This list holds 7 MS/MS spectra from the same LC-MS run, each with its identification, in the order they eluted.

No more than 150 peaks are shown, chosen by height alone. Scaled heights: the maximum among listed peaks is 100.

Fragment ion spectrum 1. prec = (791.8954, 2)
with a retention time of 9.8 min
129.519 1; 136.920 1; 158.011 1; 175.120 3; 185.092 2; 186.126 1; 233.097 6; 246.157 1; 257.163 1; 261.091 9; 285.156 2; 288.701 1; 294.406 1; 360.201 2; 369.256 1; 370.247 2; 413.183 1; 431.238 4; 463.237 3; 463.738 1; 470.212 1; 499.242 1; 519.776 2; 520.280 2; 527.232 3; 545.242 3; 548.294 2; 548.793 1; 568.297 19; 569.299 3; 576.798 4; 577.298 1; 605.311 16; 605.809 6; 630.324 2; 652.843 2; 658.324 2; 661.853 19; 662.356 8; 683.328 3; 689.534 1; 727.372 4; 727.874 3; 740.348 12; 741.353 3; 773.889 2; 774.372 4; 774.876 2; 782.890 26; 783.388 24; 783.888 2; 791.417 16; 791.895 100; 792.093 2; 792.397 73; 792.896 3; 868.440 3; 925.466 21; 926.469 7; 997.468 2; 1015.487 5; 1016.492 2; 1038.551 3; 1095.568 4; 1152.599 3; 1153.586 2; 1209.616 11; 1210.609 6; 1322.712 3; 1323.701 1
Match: EMLGGGIGKGDHANAR (99%)
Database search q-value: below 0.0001
Peak labels: 175.120: y1, 186.126: GK internal, 233.097: a2, 246.157: y2, 261.091: b2, 285.156: LGGG internal, 360.201: y3, 413.183: b4-H2O, 431.238: y4, 463.237: y9++, 463.738: y9++ M+1, 470.212: b5-H2O, 499.242: b11-H2O++, 519.776: y10++, 520.280: y10++ M+1, 527.232: b6-H2O, 545.242: b6, 548.294: y11++, 548.793: y11++ M+1, 568.297: y5, 569.299: y5 M+1, 576.798: y12++, 577.298: y12++ M+1, 605.311: y13++, 605.809: y13++ M+1, 652.843: y14-H2O++, 658.324: b7, 661.853: y14++, 662.356: y14++ M+1, 683.328: y6, 727.372: y15++, 727.874: y15++ M+1, 740.348: y7, 741.353: y7 M+1, 782.890: prec-H2O++, 783.388: prec-H2O++ M+1, 783.888: prec-H2O++ M+2, 791.895: prec++, 792.397: prec++ M+1, 792.896: prec++ M+2, 868.440: y8, 925.466: y9, 926.469: y9 M+1, 1015.487: b11, 1016.492: b11 M+1, 1038.551: y10, 1095.568: y11, 1152.599: y12, 1209.616: y13, 1210.609: y13 M+1, 1322.712: y14

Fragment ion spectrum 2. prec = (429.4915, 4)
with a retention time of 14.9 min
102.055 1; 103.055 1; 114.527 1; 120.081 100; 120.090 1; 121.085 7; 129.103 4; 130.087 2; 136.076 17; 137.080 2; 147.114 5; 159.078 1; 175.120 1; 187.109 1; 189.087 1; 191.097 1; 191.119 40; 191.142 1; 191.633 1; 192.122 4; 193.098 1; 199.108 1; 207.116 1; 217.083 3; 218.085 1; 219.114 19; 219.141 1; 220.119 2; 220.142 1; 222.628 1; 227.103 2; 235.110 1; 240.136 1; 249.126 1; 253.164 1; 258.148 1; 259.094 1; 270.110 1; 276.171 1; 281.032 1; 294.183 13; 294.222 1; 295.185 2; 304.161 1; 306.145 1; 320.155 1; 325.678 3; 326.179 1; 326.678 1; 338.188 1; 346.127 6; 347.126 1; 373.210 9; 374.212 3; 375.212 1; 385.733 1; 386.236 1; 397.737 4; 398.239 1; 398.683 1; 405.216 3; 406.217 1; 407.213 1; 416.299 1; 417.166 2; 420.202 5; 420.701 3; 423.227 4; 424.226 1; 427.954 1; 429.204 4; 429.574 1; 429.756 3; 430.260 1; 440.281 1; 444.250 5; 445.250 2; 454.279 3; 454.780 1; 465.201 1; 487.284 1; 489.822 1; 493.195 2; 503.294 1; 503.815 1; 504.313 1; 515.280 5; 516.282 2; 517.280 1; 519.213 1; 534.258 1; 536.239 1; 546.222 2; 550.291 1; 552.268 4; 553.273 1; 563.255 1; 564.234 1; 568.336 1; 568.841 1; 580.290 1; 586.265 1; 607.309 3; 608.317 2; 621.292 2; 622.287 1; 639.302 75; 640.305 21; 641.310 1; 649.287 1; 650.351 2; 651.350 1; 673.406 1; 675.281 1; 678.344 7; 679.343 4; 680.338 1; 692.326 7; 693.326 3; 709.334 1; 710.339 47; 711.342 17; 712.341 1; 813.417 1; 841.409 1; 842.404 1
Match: RVRPVGELVENQYR (90%)
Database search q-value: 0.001
Peak labels: 102.055: imm E, 120.081: b2-NH3++, 136.076: imm Y, 137.080: imm Y M+1, 175.120: y1, 338.188: y2, 397.737: b7++, 398.239: b7++ M+1, 454.279: b8++, 454.780: b8++ M+1, 503.815: b9++, 504.313: b9++ M+1, 563.255: y4-NH3, 568.336: b10++, 568.841: b10++ M+1, 580.290: y4, 709.334: y5
Apparently also in the isolation window: IRGMGYYAPEK (3+), giving 147.114: y1, 373.210: y3, 444.250: y4, 515.280: b5, 607.309: y5, 678.344: b6, 841.409: b7

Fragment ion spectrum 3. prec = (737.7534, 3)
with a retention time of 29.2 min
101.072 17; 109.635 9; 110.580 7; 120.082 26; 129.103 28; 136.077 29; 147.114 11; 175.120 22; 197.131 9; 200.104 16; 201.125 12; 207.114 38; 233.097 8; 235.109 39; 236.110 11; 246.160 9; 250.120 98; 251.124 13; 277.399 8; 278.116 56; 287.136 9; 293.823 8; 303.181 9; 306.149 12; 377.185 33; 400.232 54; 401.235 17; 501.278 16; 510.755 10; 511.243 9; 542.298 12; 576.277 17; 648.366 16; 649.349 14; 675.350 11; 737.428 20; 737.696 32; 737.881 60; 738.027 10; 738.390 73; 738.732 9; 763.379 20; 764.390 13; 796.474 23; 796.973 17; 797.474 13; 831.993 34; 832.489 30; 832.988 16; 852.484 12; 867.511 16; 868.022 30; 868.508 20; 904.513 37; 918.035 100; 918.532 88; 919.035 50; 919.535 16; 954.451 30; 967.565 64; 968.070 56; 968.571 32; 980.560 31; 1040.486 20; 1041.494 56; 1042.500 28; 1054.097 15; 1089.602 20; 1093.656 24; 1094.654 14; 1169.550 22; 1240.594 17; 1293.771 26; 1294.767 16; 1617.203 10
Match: NYVTAAGQITVLKDVNLHVR (99%)
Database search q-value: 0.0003
Peak labels: 101.072: imm Q, 136.077: imm Y, 175.120: y1, 200.104: AAG internal, 201.125: VT internal, 250.120: a2, 251.124: a2 M+1, 278.116: b2, 377.185: b3, 796.474: y14++, 796.973: y14++ M+1, 797.474: y14++ M+2, 831.993: y15++, 832.489: y15++ M+1, 832.988: y15++ M+2, 867.511: y16++, 918.035: y17++, 918.532: y17++ M+1, 919.035: y17++ M+2, 919.535: y17++ M+3, 967.565: y18++, 968.070: y18++ M+1, 968.571: y18++ M+2, 1093.656: y9, 1094.654: y9 M+1, 1293.771: y11, 1294.767: y11 M+1

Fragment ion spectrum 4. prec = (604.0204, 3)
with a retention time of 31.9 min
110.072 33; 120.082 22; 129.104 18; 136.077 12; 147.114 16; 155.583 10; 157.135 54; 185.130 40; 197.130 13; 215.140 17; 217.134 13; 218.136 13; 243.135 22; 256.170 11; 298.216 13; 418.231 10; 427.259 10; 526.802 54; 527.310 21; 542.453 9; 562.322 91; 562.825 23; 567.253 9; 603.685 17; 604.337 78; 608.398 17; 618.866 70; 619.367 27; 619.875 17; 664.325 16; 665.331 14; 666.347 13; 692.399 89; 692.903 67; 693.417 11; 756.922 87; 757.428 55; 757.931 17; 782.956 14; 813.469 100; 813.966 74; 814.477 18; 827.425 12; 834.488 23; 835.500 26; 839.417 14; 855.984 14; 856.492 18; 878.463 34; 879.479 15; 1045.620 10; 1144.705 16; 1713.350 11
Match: AILEFLAGSQAPAIRPR (90%)
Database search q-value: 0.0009
Peak labels: 120.082: imm F, 157.135: a2, 185.130: b2, 215.140: LE-CO internal, 243.135: LE internal, 298.216: b3, 427.259: b4, 526.802: y10++, 562.322: y11++, 562.825: y11++ M+1, 618.866: y12++, 619.367: y12++ M+1, 692.399: y13++, 692.903: y13++ M+1, 756.922: y14++, 757.428: y14++ M+1, 757.931: y14++ M+2, 813.469: y15++, 813.966: y15++ M+1

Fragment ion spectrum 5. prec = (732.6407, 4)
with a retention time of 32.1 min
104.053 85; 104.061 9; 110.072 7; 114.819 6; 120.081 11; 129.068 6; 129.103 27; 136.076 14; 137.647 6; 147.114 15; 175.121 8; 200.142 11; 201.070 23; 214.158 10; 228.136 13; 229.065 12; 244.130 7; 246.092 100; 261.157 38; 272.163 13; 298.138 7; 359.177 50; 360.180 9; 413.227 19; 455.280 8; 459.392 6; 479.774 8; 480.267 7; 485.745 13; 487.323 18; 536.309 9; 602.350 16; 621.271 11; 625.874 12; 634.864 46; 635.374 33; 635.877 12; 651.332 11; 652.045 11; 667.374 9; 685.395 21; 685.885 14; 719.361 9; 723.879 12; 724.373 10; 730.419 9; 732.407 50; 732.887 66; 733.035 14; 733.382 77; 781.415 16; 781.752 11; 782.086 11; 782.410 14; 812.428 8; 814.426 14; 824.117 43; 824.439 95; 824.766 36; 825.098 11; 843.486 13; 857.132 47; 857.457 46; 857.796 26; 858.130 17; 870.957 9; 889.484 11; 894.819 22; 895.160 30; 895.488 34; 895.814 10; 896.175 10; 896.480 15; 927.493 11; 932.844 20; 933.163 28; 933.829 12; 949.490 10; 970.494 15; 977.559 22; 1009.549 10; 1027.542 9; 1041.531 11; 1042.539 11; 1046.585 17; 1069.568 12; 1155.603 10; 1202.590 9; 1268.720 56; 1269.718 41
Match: MNLVQARPFAGGGQMTPAEKLQDLINK (90%)
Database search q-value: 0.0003
Peak labels: 104.053: imm M, 120.081: imm F, 129.068: AG internal, 129.103: y1-H2O, 147.114: y1, 200.142: NL-CO internal, 228.136: NL internal, 229.065: b2-NH3, 244.130: y2-NH3, 246.092: b2, 261.157: y2, 298.138: PAE internal, 359.177: b3, 360.180: b3 M+1, 487.323: y4, 602.350: y5, 625.874: y11-H2O++, 634.864: y11++, 685.395: y12++, 730.419: y6, 781.415: y22+++, 781.752: y22+++ M+1, 782.086: y22+++ M+2, 814.426: b23+++, 824.117: y23+++, 843.486: y7, 857.132: y24+++, 894.819: y25+++, 895.160: y25+++ M+1, 895.488: y25+++ M+2, 927.493: y18-NH3++, 932.844: y26+++, 1268.720: y11, 1269.718: y11 M+1

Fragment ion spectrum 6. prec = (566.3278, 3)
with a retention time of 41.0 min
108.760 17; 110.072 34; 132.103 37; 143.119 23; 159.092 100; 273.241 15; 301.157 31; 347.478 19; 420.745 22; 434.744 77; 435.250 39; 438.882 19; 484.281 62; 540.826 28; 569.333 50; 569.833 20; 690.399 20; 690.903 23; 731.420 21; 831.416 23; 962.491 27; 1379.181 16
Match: GVHGPLAVHVIGLEWL (90%)
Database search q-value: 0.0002
Peak labels: 110.072: imm H, 132.103: y1, 159.092: imm W, 434.744: b9++, 435.250: b9++ M+1, 484.281: b10++, 540.826: b11++, 569.333: b12++, 569.833: b12++ M+1, 690.399: b14++, 690.903: b14++ M+1, 731.420: b8

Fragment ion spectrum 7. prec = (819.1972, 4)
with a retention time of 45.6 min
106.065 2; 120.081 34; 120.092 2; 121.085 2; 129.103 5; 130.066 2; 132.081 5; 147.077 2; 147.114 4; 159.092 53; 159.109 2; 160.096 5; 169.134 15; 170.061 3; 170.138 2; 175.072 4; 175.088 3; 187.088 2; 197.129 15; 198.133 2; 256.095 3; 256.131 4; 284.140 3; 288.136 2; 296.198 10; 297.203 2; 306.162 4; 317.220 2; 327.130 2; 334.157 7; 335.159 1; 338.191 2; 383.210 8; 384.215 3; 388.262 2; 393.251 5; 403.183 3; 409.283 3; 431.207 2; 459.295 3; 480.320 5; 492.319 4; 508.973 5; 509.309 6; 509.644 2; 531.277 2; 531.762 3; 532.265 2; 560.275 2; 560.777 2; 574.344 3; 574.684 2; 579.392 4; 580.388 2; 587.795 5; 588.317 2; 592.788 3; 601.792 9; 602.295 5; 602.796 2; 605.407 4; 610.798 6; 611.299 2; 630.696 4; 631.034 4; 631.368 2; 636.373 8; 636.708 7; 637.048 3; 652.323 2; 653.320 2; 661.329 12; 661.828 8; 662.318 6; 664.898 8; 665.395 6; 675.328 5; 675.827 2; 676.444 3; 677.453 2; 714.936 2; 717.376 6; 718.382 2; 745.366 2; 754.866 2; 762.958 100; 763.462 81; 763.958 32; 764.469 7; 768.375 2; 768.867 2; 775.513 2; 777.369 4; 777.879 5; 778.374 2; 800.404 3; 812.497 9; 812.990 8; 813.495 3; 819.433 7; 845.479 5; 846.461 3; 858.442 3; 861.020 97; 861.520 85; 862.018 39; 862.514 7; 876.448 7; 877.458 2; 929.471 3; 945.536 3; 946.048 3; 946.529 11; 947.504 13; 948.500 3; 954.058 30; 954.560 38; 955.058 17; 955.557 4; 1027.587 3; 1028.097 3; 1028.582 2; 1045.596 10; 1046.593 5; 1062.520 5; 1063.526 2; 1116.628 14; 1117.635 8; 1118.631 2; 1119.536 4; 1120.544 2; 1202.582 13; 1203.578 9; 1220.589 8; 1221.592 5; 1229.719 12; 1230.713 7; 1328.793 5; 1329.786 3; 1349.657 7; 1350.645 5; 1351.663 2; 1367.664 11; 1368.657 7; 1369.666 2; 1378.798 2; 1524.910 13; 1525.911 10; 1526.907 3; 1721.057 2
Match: SSVEKMTLADGTFWPVPVVLAVTKEEAAGIK (99%)
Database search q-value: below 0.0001
Peak labels: 120.081: imm F, 121.085: imm F M+1, 129.103: y1-H2O, 147.077: a2, 147.114: y1, 159.092: imm W, 160.096: imm W M+1, 169.134: PV-CO internal, 170.138: PV-CO internal M+1, 175.072: b2, 197.129: PV internal, 198.133: PV internal M+1, 256.131: b3-H2O, 284.140: WP internal, 296.198: VPV internal, 297.203: VPV internal M+1, 306.162: FW-CO internal, 317.220: y3, 334.157: FW internal, 335.159: FW internal M+1, 383.210: WPV internal, 384.215: WPV internal M+1, 388.262: y4, 393.251: PVPV internal, 403.183: b4, 409.283: PVVL internal, 431.207: FWP internal, 459.295: y5, 480.320: PVVLA internal, 492.319: PVPVV internal, 508.973: y15+++, 509.309: y15+++ M+1, 509.644: y15+++ M+2, 531.277: b5, 531.762: b10++, 532.265: b10++ M+1, 560.275: b11++, 560.777: b11++ M+1, 574.344: y17+++, 574.684: y17+++ M+1, 579.392: PVVLAV internal, 601.792: b12-H2O++, 602.295: b12-H2O++ M+1, 602.796: b12-H2O++ M+2, 605.407: PVPVVL internal, 610.798: b12++, 611.299: b12++ M+1, 636.373: y18+++, 636.708: y18+++ M+1, 637.048: y18+++ M+2, 662.318: b6, 664.898: y13++, 665.395: y13++ M+1, 675.328: b13-H2O++, 675.827: b13-H2O++ M+1, 717.376: y7, 718.382: y7 M+1, 745.366: b7-H2O, 762.958: y15++, 763.462: y15++ M+1, 763.958: y15++ M+2, 768.375: b14-H2O++, 768.867: b14-NH3++, 777.369: b14++, 812.497: y16++, 845.479: y8, 858.442: b8-H2O, 861.020: y17++, 861.520: y17++ M+1, 862.018: y17++ M+2, 862.514: y17++ M+3, 876.448: b8, 877.458: b8 M+1, 929.471: b9-H2O, 945.536: y18-NH3++, 946.529: y9, 947.504: b9, 948.500: b9 M+1, 954.058: y18++, 954.560: y18++ M+1, 955.058: y18++ M+2, 955.557: y18++ M+3, 1027.587: y19++, 1028.097: y19++ M+1, 1045.596: y10, 1046.593: y10 M+1, 1062.520: b10, 1063.526: b10 M+1, 1116.628: y11, 1117.635: y11 M+1, 1118.631: y11 M+2, 1119.536: b11, 1120.544: b11 M+1, 1202.582: b12-H2O, 1203.578: b12-H2O M+1, 1220.589: b12, 1221.592: b12 M+1, 1229.719: y12, 1230.713: y12 M+1, 1328.793: y13, 1329.786: y13 M+1, 1349.657: b13-H2O, 1367.664: b13, 1368.657: b13 M+1, 1369.666: b13 M+2, 1524.910: y15, 1525.911: y15 M+1, 1526.907: y15 M+2

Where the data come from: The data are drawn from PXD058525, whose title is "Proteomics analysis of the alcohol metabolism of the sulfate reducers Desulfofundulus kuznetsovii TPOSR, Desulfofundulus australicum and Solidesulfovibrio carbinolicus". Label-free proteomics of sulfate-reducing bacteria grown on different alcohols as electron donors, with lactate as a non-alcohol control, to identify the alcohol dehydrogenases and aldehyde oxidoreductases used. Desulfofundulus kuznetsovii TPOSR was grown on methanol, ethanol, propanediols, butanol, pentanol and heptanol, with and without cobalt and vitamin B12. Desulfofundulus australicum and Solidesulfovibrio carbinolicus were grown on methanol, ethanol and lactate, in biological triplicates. Recorded for this sample: material: cells; genotype: wild type; treatment: electron donor: ethanol; dose: 20 mM; medium: sulfate basal medium with cobalt and vitamin B12; time: mid-exponential phase. Proteolysis was carried out with trypsin. Fragmentation was carried out by HCD, with Orbitrap Exploris 480 as the instrument.